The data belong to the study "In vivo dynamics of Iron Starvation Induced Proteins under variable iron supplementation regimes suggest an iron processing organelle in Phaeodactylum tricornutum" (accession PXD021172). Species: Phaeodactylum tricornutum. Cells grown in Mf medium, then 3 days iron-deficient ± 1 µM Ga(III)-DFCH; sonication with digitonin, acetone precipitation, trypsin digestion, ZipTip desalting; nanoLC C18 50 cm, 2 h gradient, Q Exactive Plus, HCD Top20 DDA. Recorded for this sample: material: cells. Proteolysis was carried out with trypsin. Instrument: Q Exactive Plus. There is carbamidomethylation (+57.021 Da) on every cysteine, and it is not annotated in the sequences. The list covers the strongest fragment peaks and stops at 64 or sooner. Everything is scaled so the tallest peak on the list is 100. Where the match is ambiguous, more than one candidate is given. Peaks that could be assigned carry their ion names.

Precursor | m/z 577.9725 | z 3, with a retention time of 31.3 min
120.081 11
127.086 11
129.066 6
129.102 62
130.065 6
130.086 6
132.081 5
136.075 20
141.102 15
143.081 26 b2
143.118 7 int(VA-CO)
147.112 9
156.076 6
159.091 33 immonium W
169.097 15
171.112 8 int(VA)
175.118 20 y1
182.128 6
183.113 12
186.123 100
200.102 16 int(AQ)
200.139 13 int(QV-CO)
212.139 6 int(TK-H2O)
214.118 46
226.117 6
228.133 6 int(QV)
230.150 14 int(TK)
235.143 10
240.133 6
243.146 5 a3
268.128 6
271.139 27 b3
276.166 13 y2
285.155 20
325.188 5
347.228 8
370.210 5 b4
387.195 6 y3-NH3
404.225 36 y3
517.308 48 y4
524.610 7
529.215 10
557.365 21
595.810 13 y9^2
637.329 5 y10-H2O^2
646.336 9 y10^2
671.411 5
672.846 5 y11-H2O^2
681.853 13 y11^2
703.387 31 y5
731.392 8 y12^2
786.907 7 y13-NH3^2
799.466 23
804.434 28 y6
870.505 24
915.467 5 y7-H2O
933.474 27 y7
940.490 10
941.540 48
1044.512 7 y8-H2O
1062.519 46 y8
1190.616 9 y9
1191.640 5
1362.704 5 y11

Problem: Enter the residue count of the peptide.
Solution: 15 amino acid residues.

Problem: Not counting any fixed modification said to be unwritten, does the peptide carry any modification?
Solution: No modifications to list.

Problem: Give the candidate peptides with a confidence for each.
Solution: {"AAQVATKEETWLQTR": "99%"}

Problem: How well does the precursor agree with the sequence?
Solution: The computed m/z is 577.9723; the error is therefore +0.3 ppm.

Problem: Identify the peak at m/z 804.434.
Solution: Ion: y6. m/z: 804.434. Corresponds to the last 6 residues (TWLQTR), charge 1+.

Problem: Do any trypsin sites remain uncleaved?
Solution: It contains 1, located after K7.